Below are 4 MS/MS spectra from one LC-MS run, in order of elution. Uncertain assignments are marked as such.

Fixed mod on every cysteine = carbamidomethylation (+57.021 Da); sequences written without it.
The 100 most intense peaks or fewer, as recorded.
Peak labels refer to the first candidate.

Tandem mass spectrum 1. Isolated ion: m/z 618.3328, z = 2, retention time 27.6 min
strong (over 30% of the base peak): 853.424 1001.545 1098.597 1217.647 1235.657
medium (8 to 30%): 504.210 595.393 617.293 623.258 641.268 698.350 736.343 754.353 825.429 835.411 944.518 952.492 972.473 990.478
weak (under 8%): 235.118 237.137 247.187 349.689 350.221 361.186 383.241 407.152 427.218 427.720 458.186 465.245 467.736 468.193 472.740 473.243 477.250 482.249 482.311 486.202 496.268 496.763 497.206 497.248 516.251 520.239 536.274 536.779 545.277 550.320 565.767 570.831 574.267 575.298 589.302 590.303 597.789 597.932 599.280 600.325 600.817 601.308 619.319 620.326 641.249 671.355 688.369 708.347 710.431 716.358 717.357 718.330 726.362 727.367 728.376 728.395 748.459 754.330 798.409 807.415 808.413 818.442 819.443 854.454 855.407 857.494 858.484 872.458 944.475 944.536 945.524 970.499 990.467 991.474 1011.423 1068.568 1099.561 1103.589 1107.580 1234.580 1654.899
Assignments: 1098.597 -> y10, 1235.657 -> p, 853.424 -> b8, 1001.545 -> y9, 835.411 -> b8-H2O, 972.473 -> b9-H2O, 990.478 -> b9, 754.353 -> b7, 623.258 -> b6-H2O, 504.210 -> internal PGSFD, 825.429 -> a8, 641.268 -> b6, 736.343 -> b7-H2O, 595.393 -> y5, 944.518 -> y8, 617.293 -> internal PGSFDI, 710.431 -> y6, 383.241 -> y3, 235.118 -> b2, 945.524 -> y8 isotope, 545.277 -> b10^2, 536.274 -> b10-H2O^2, 536.779 -> b10-H2O^2 isotope, 482.311 -> y4, 427.218 -> b8^2, 726.362 -> a7, 857.494 -> y7, 237.137 -> internal VH, 465.245 -> internal DIVH, 350.221 -> internal IVH, 991.474 -> b9 isotope
Top hit: HPGSFDIVHVK
Assignment confidence: 0.99
Mass error: +4.2 ppm | Neutral mass: 1234.651 Da

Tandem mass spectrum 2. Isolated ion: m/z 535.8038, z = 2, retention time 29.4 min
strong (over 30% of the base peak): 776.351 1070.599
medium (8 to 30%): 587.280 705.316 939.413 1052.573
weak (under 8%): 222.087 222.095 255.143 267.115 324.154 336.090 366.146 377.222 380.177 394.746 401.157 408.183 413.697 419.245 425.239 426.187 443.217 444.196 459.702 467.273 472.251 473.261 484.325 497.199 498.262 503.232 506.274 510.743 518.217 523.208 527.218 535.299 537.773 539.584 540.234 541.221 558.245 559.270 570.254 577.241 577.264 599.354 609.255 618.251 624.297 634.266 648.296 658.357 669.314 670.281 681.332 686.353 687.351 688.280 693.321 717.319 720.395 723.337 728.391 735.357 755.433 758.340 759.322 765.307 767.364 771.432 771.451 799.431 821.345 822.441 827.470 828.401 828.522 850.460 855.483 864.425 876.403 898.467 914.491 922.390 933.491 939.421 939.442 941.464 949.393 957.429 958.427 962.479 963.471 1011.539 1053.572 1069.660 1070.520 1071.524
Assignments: 1070.599 -> p, 587.280 -> b5, 484.325 -> y4, 799.431 -> b7, 914.491 -> y8, 570.254 -> b5-NH3, 686.353 -> b6, 771.432 -> a7, 669.314 -> b6-NH3, 728.391 -> y6, 687.351 -> b6 isotope, 658.357 -> a6, 599.354 -> y5, 827.470 -> y7, 255.143 -> y2-NH3, 472.251 -> b4
Top hit: RSVEDVLPR
Assignment confidence: 0.90
Mass error: +4.7 ppm | Neutral mass: 1069.593 Da
Likely interfering peptide: MYAFDHMR, 2+, precursor 535.73. Ions: 443.217 -> y3, 558.245 -> y4, 705.316 -> y5, 765.307 -> b6, 776.351 -> y6, 939.413 -> y7

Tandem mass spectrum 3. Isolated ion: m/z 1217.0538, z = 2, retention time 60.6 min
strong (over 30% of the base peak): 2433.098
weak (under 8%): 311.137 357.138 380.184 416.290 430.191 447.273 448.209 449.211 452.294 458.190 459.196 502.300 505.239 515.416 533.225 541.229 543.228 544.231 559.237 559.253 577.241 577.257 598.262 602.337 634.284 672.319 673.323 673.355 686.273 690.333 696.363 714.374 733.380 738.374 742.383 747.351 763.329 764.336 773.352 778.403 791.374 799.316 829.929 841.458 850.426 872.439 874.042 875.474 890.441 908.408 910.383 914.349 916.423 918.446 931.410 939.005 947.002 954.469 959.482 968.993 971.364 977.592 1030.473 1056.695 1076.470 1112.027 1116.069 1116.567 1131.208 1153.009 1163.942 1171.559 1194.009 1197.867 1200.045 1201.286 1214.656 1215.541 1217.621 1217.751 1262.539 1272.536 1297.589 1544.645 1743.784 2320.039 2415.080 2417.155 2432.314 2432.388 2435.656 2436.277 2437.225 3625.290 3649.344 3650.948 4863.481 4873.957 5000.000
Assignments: 2433.098 -> p, 634.284 -> y5, 672.319 -> b7-H2O, 559.237 -> b6-H2O, 673.323 -> b7-H2O isotope, 872.439 -> b9-H2O, 1743.784 -> y15, 458.190 -> b5-H2O, 2320.039 -> y21, 577.241 -> b6, 1262.539 -> y10, 448.209 -> y4, 773.352 -> b8-H2O, 1171.559 -> b12, 791.374 -> b8, 763.329 -> y6, 764.336 -> y6 isotope, 357.138 -> b4-H2O, 890.441 -> b9, 959.482 -> b10-H2O, 690.333 -> b7, 449.211 -> y4 isotope, 430.191 -> y4-H2O, 931.410 -> y7-H2O
Top hit: (ac)-ASSSTTITVSGHNAQWEWEGDK
Assignment confidence: 0.60
Neutral mass: 2432.093 Da

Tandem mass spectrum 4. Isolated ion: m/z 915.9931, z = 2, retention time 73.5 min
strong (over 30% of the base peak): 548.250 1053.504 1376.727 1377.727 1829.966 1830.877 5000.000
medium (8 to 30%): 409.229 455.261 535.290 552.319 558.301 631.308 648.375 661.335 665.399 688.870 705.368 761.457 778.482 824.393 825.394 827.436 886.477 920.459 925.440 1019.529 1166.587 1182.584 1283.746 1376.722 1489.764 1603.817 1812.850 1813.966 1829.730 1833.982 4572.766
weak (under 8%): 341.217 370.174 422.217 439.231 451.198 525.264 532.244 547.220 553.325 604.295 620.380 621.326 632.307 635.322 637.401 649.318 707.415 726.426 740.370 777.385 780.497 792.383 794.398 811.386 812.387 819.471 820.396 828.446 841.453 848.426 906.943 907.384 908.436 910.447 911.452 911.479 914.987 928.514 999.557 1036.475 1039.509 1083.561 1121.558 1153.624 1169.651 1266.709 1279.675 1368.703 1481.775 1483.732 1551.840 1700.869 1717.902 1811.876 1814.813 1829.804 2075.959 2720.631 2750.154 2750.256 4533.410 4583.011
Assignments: 548.250 -> y5, 1053.504 -> y9, 925.440 -> y8, 661.335 -> y6, 824.393 -> y7, 1376.722 -> y12, 665.399 -> b6, 648.375 -> b6-NH3, 688.870 -> y12^2, 455.261 -> b4, 1166.587 -> y10, 552.319 -> b5, 825.394 -> y7 isotope, 778.482 -> b7, 535.290 -> b5-NH3, 761.457 -> b7-NH3, 1283.746 -> b11, 553.325 -> b5 isotope, 341.217 -> b3, 1717.902 -> y15, 1279.675 -> y11, 439.231 -> internal LNNP, 637.401 -> a6, 1266.709 -> b11-NH3, 1036.475 -> y9-NH3, 1153.624 -> b10-NH3, 451.198 -> y4, 794.398 -> y14-NH3^2, 1700.869 -> y15-NH3
Top hit: LLNNPLIQTYLPGSCK
Assignment confidence: 0.99
Mass error: +0.4 ppm | Neutral mass: 1829.972 Da

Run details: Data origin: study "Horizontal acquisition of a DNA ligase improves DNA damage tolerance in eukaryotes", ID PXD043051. Taxon: Adineta vaga. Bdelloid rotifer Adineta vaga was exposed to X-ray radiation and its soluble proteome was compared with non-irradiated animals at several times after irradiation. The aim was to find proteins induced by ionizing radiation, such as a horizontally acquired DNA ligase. Sample details: material: whole animal soluble protein extract. The proteins were cleaved with trypsin. MS/MS acquired on timsTOF Pro.